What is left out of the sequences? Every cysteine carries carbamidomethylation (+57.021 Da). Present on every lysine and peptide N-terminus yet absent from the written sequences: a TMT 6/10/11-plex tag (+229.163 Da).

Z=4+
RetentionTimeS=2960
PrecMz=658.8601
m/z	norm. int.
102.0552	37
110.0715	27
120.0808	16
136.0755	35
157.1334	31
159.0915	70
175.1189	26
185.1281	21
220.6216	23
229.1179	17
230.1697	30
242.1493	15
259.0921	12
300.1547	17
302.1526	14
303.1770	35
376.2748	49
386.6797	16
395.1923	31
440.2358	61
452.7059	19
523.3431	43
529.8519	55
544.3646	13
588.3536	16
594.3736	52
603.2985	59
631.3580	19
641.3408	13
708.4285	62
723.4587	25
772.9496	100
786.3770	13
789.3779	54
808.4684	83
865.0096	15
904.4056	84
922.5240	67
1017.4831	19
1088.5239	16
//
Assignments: y1 +R at 175.1189 | y2 +Q at 303.1770 | y3 +H at 440.2358 | y3(2+) at 220.6216 | y4 +Y at 603.2985 | y4(2+) at 302.1526 | y5 +W at 789.3779 | y5(2+) at 395.1923 | y6 +D at 904.4056 | y6(2+) at 452.7059 | y7 +I at 1017.4831 | y8 +A at 1088.5239 | b4 at 588.3536 | b6(2+) +LK at 529.8519 | b7(2+) +E at 594.3736 | b9(2+) +EV at 708.4285 | b10(2+) +E at 772.9496 | b11(2+) +A at 808.4684 | b12(2+) +I at 865.0096 | b13(2+) +D at 922.5240 | y5-NH3(2+) at 386.6797 | int(AI-CO) at 157.1334 | int(AI) at 185.1281 | int(EV) at 229.1179 | int(EE) at 259.0921 | int(VEA) at 300.1547 | imm(E) at 102.0552 | imm(H) at 110.0715 | imm(Y) at 136.0755 | imm(W) at 159.0915 | intact tag at 230.1697
Best hit: ALSSLKEEVEAIDWYHQR
Est. probability: 99%
Formula: C113[13C]8H188N28[15N]2O35 | Error: +1.9 ppm | Explained intensity: 85% | Bond coverage: 12 of 17 | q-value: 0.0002 | Protein: Ferritin (DQK91_03035, A0A6P1ZJD0) | Location: 21-38 | Protein's organism: Oceanidesulfovibrio marinus | Measured neutral mass: 2631.411 Da | Order not shown by the fragments: A1-S4, L5-K6, E8-V9

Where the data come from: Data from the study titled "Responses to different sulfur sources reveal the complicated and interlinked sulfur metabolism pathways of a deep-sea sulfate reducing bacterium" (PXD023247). The sample analysed here came from Oceanidesulfovibrio marinus. Recorded for this sample: run type: fraction series; strain: CS1; material: cells. The peptides result from digestion with trypsin. Spectra were recorded on Q Exactive Plus using HCD fragmentation.